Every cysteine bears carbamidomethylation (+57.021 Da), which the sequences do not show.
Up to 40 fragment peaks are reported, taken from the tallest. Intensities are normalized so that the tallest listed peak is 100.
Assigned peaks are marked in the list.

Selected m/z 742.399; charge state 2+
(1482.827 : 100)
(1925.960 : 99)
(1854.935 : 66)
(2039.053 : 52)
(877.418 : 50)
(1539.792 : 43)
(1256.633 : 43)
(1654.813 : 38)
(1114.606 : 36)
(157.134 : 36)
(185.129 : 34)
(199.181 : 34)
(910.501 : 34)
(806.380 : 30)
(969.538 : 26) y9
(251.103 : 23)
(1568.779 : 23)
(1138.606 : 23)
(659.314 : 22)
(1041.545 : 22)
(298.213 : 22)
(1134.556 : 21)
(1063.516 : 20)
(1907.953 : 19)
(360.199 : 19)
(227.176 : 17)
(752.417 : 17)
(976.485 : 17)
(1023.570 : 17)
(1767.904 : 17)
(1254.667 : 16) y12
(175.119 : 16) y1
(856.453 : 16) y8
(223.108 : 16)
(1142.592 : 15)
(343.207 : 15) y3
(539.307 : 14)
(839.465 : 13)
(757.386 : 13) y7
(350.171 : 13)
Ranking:
- TQDAVLVDEAVPAR | 0.85
- LINTMAVDHLVEK picked at isotope +1 | 0.05
Mods: none
Calculated mass: 1482.7678 Da
Matched intensity: 9%
Bond coverage: 6 of 13
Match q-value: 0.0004
Neutral mass: 1482.783 Da
Stretches of unproven order: T1-Q2, D3-V5, D8-V11, P12-A13

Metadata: This sample is of Sordaria macrospora origin. Proteins were subjected to digestion with trypsin. Acquisition instrument: Q Exactive HF. Multiply charged fragments may be listed at their singly charged m/z, since the data were charge-deconvoluted.